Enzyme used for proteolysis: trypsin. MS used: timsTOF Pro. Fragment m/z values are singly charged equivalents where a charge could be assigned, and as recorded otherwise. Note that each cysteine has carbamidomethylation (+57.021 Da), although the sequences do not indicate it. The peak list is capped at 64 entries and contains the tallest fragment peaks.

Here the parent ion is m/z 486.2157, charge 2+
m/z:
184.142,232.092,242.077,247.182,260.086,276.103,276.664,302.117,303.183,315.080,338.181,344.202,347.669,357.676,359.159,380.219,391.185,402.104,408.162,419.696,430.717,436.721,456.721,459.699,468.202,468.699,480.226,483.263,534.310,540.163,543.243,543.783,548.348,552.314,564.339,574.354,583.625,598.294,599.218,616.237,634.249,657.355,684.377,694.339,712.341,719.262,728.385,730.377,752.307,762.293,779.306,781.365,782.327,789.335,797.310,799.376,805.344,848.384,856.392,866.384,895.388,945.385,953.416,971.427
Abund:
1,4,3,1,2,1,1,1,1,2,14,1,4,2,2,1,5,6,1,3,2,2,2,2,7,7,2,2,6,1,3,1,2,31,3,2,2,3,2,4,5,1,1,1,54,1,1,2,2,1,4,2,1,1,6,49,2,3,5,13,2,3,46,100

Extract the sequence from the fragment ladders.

A precursor at m/z 486.2157 with charge 2+ means a neutral mass of 970.417 Da.

y series, reading in from the C-terminus, initial value water plus a proton (19.018):
y2 338.181: +319.163 = possibly R + Y (order not shown)
y ion 552.314: +214.133 = possibly L/I + T (order not shown)
y ion 712.341: +160.027 = C(+57.02)
y ion 799.376: +87.035 = S
y ion 856.392: +57.016 = G
The gap from the last y ion to the whole peptide (MH+) is 115.03, which corresponds to D

b ladder, starting at 1.007 for a proton, read from the N-terminus:
b ion 260.086: +259.079 = unidentified residues
b ion 634.249: +374.163 = unidentified residues
b ion 797.310: +163.061 = Y
The whole peptide (MH+ - H2O) lies 156.10 above the last b ion, matching R

The steps fix DGSC<gap 214.133>YR, where a mass stands for residues that they leave open.

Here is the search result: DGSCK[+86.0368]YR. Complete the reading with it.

214.133 = K[+86.0368] (calculated 214.132)
Whole peptide: calculated 970.418 Da, measured 970.417.

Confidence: 90%
Assigned peaks:
a(3): 232.092
b(3)-H2O: 242.077
b(3): 260.086
y(2): 338.181
y(5)-H2O++: 391.185
b(4)-H2O: 402.104
y(6)-H2O++: 419.696
y(3): 552.314
b(5)-H2O: 616.237
b(5): 634.249
y(4): 712.341
b(6)-H2O: 779.306
y(5)-H2O: 781.365
b(6): 797.310
y(5): 799.376
y(6): 856.392
prec: 971.427